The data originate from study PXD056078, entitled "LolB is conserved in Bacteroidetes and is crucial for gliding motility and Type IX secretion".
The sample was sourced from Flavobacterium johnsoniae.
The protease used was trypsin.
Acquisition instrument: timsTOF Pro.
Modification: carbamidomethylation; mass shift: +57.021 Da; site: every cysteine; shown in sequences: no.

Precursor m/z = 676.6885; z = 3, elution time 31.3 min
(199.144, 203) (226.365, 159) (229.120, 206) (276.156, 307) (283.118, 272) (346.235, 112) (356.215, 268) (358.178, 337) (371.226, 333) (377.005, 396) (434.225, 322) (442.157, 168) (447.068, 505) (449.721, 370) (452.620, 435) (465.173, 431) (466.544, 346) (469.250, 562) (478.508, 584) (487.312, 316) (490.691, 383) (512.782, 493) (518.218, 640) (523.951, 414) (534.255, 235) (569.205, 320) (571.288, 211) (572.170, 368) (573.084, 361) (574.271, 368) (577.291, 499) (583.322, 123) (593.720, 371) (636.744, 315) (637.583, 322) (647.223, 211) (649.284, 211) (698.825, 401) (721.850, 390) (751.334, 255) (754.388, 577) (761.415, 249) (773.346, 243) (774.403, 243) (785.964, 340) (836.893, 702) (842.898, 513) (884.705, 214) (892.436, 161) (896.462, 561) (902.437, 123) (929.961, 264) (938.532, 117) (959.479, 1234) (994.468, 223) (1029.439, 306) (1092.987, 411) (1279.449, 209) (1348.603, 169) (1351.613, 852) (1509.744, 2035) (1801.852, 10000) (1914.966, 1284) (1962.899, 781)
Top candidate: IIEYINESEKEFEKEK (high)
Monoisotopic mass: 2027.0099 Da | Precursor mass error: +16.6 ppm | Share of listed intensity explained: 47% | Backbone bonds with an ion: 8 of 15 | Protein match: KAP P-loop domain protein (Fjoh_3630, A5FDT3) | Position in protein: 480-495 | Species: Flavobacterium johnsoniae | Measured neutral mass: 2027.044 Da | Order taken from the database: N6-E7, S8-E9, K10-K14, E15-K16
Assignments:
(199.144, 203)(none) (226.365, 159)(none) (229.120, 206)(none) (276.156, 307)(y2) (283.118, 272)(none) (346.235, 112)(none) (356.215, 268)(b3) (358.178, 337)(none) (371.226, 333)(none) (377.005, 396)(none) (434.225, 322)(none) (442.157, 168)(none) (447.068, 505)(none) (449.721, 370)(none) (452.620, 435)(none) (465.173, 431)(none) (466.544, 346)(none) (469.250, 562)(y7^2+) (478.508, 584)(none) (487.312, 316)(none) (490.691, 383)(none) (512.782, 493)(none) (518.218, 640)(none) (523.951, 414)(none) (534.255, 235)(internal-EKEF) (569.205, 320)(none) (571.288, 211)(none) (572.170, 368)(none) (573.084, 361)(none) (574.271, 368)(none) (577.291, 499)(y9^2+) (583.322, 123)(none) (593.720, 371)(none) (636.744, 315)(none) (637.583, 322)(none) (647.223, 211)(none) (649.284, 211)(none) (698.825, 401)(y11^2+) (721.850, 390)(none) (751.334, 255)(none) (754.388, 577)(none) (761.415, 249)(none) (773.346, 243)(none) (774.403, 243)(none) (785.964, 340)(none) (836.893, 702)(y13^2+) (842.898, 513)(none) (884.705, 214)(none) (892.436, 161)(y14-18^2+) (896.462, 561)(none) (902.437, 123)(none) (929.961, 264)(none) (938.532, 117)(none) (959.479, 1234)(none) (994.468, 223)(none) (1029.439, 306)(none) (1092.987, 411)(none) (1279.449, 209)(none) (1348.603, 169)(none) (1351.613, 852)(none) (1509.744, 2035)(y12) (1801.852, 10000)(y14) (1914.966, 1284)(y15) (1962.899, 781)(none)